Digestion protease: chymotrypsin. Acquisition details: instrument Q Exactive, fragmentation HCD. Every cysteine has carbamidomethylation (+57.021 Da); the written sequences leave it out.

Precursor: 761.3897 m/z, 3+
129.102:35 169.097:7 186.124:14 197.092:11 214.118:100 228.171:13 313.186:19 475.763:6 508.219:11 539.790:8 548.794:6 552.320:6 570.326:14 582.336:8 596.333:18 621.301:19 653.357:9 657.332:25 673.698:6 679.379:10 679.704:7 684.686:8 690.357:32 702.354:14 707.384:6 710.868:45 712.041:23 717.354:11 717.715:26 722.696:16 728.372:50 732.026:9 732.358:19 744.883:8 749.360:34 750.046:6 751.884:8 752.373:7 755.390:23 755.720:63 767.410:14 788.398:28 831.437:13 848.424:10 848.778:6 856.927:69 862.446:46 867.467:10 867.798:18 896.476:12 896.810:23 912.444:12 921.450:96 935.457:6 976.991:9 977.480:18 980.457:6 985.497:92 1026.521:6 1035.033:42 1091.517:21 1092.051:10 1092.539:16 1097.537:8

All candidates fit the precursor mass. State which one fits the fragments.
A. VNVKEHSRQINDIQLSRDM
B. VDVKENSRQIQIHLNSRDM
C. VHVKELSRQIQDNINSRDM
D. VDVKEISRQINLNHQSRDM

(A)
For the b and y ions, the match counts are 24 for A, 3 for B, 2 for C and 2 for D.

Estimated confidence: 90%
Matched peaks:
186.124 a2
197.092 b2-NH3
214.118 b2
228.171 int(VK)
313.186 b3
475.763 b8²⁺
508.219 y4
539.790 b9²⁺
570.326 b5
596.333 b10²⁺
621.301 y5
653.357 b11²⁺
657.332 y16³⁺
690.357 b6-NH3
702.354 b12-NH3²⁺
707.384 b6
710.868 b12²⁺
728.372 y18³⁺
744.883 y12²⁺
749.360 y6
755.390 prec-H2O³⁺
755.720 prec-NH3³⁺
767.410 b13²⁺
788.398 y13²⁺
831.437 b14²⁺
856.927 y14²⁺
862.446 y7
912.444 y15-H2O²⁺
921.450 y15²⁺
976.991 y16-NH3²⁺
977.480 y8
985.497 y16²⁺
1026.521 y17-NH3²⁺
1035.033 y17²⁺
1091.517 y9
1092.051 y18²⁺